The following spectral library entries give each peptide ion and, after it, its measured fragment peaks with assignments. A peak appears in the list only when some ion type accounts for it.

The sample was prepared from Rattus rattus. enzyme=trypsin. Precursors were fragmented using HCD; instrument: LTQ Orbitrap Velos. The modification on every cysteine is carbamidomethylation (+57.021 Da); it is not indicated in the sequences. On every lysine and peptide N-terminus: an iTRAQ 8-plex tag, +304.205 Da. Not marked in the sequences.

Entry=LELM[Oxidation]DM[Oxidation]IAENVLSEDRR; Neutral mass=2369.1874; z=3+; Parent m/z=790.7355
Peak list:
> 102.055|10 immonium E
> 112.087|14 immonium R-NH3
> 158.093|8 y1-NH3
> 166.113|92 y2 2+
> 175.119|100 y1
> 215.139|15 EL-CO internal
> 223.626|8 y3 2+
> 243.134|16 EL internal
> 263.069|21 M[Oxidation]D internal
> 305.208|16 whole tag
> 313.209|19 y2-H2O
> 314.192|21 y2-NH3
> 315.129|10 AEN internal
> 331.220|67 y2
> 376.155|11 LM[Oxidation]D internal
> 390.297|14 a1
> 418.293|70 b1
> 494.760|21 y8 2+
> 519.340|10 a2
> 547.336|86 b2
> 557.285|12 y4-H2O
> 594.802|10 y10 2+
> 645.296|20 y5-NH3
> 660.419|42 b3
> 743.457|11 b4-CH4SO
> 758.381|23 y6-NH3
> 858.481|29 b5-CH4SO
> 922.481|14 b5
> 971.494|14 y8-NH3
> 1005.508|11 b6-CH4SO
> 1100.542|8 y9-NH3
> 1171.572|13 y10-NH3
P(correct): 0.99

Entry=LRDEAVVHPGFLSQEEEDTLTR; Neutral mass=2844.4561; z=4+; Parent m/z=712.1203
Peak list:
> 101.071|4 immonium Q
> 102.055|6 immonium E
> 110.071|100 immonium H
> 127.087|3 PG-CO internal
> 155.081|26 PG internal
> 175.119|17 y1
> 216.097|4 SQ internal
> 259.141|4 y2-NH3
> 276.166|5 y2
> 302.150|34 PGF internal
> 345.218|4 b3 2+
> 389.249|5 y3
> 408.904|19 b8 3+
> 409.734|6 b4 2+
> 418.293|6 b1
> 441.255|3 b9 3+
> 445.254|10 b5 2+
> 460.261|39 b10 3+
> 490.298|31 y4
> 494.789|46 b6 2+
> 509.284|16 b11 3+
> 544.322|56 b7 2+
> 546.980|3 b12 3+
> 605.324|16 y5
> 612.852|33 b8 2+
> 689.423|3 b3
> 689.890|5 b10 2+
> 734.366|17 y6
> 845.393|4 y7-H2O
> 854.475|4 b13-H2O 2+
> 863.406|20 y7
> 889.508|8 b5
> 960.573|11 a6
> 974.439|5 y8-H2O
> 988.569|26 b6
> 992.446|18 y8
> 1059.642|24 a7
> 1087.638|55 b7
> 1103.486|8 y9-NH3
> 1120.508|6 y9
> 1207.539|19 y10
> 1224.699|10 b8
> 1225.687|4 b8 M+1
> 1320.625|5 y11
P(correct): 0.99

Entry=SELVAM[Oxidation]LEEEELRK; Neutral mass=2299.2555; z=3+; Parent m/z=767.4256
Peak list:
> 102.055|18 immonium E
> 305.209|18 whole tag
> 360.754|16 y3 2+
> 392.242|35 b1
> 451.314|37 y1
> 489.797|10 y5 2+
> 493.289|19 a2
> 503.273|16 b2-H2O
> 521.283|100 b2
> 554.319|11 y6 2+
> 590.391|10 y2-NH3
> 606.374|27 a3
> 634.368|99 b3
> 705.439|21 a4
> 720.500|17 y3
> 733.438|49 b4
> 804.474|36 b5
> 849.536|11 y4
> 887.512|17 b6-CH4SO
> 978.575|10 y5
> 1107.637|17 y6
> 1236.666|13 y7
> 1349.736|10 y8
> 1432.790|10 y9-CH4SO
> 1503.832|10 y10-CH4SO
P(correct): 0.99

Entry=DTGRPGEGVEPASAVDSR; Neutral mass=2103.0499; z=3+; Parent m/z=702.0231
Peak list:
> 102.055|3 immonium E
> 112.087|5 immonium R-NH3
> 141.102|7 PA-CO internal
> 155.081|3 PG internal
> 157.098|3 GV internal
> 158.092|9 y1-NH3
> 159.076|3 TG internal
> 169.097|6 PA internal
> 175.119|18 y1
> 238.119|3 PAS-H2O internal
> 244.140|3 y2-H2O
> 245.124|10 y2-NH3
> 256.129|6 PAS internal
> 262.151|100 y2
> 284.124|4 PGE internal
> 315.178|3 TGR internal
> 327.166|5 PASA internal
> 341.146|4 PGEG internal
> 360.150|3 y3-NH3
> 377.178|2 y3
> 420.237|18 b1
> 509.267|3 b7 2+
> 537.776|4 b8 2+
> 547.286|3 y5
> 578.301|3 b3
> 587.312|4 b9 2+
> 634.317|6 y6
> 651.831|16 b10 2+
> 700.360|6 b11 2+
> 705.352|4 y7
> 717.383|7 b4-NH3
> 735.876|4 b12 2+
> 770.391|4 b13-H2O 2+
> 779.396|3 b13 2+
> 802.407|20 y8
> 842.915|6 y17 2+
> 931.452|3 y9
> 1057.521|3 b8-NH3
> 1370.648|3 y14
P(correct): 0.99